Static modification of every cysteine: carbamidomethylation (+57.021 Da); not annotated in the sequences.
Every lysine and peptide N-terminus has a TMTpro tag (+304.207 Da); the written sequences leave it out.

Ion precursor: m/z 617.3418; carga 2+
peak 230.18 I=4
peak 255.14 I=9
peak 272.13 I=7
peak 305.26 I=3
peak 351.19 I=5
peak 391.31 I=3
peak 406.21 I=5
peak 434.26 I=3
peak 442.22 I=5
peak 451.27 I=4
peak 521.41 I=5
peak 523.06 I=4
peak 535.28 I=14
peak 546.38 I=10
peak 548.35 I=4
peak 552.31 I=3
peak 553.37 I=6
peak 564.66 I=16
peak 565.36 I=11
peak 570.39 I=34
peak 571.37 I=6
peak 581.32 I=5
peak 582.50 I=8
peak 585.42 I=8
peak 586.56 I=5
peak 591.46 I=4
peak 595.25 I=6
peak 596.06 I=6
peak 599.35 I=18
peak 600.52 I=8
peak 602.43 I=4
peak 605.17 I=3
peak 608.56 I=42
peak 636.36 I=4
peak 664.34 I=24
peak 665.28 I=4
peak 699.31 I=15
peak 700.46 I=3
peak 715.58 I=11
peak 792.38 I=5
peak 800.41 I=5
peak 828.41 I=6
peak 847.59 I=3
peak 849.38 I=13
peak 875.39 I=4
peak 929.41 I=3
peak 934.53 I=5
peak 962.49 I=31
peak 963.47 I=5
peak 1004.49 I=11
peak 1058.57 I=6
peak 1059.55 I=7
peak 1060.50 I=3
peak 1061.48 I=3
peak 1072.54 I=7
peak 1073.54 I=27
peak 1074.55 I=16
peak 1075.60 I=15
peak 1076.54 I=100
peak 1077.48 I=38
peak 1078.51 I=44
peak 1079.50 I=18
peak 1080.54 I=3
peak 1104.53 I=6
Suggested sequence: TEEQGIPR, confident
Elemental formula: C46[13C]7H89N13[15N]2O18
Calculated monoisotopic mass: 1232.6686 Da
Explained intensity: 35%
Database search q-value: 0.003
Organism: Homo sapiens
Measured neutral mass: 1232.669 Da
Peak annotations:
* 608.56 = parent-H2O++
* 570.39 = y5
* 962.49 = b6
* 664.34 = b3
* 699.31 = y6
* 535.28 = b2
* 849.38 = b5
* 255.14 = y2-NH3
* 1059.55 = b7
* 272.13 = y2
* 571.37 = y5 isotope
* 553.37 = y5-NH3
* 828.41 = y7
* 963.47 = b6 isotope
* 406.21 = b1
* 934.53 = a6
* 792.38 = b4
* 442.22 = y4
* 665.28 = b3 isotope
* 636.36 = a3
* 700.46 = y6 isotope
* 552.31 = y5-H2O
* 1060.50 = b7 isotope

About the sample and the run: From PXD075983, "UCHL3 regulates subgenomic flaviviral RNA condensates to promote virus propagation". Derived from Homo sapiens. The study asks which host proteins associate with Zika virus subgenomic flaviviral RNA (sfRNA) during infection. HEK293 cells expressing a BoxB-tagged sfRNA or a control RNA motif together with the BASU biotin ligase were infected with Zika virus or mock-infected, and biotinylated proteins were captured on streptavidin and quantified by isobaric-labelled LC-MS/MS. Conditions of this sample: strain: HEK293; material: streptavidin pulldown of cell lysate; extract: biotinylated proteins (BASU proximity labelling, streptavidin enrichment); mixed conditions: ZIKV sfRNA-BoxB or control RNA motif, Zika virus or mock infection. The enzyme used for digestion was trypsin. The mass spectrometer used was Q Exactive HF, with CID as the fragmentation method. Fragments were measured at unit resolution, so match them within 0.5 m/z.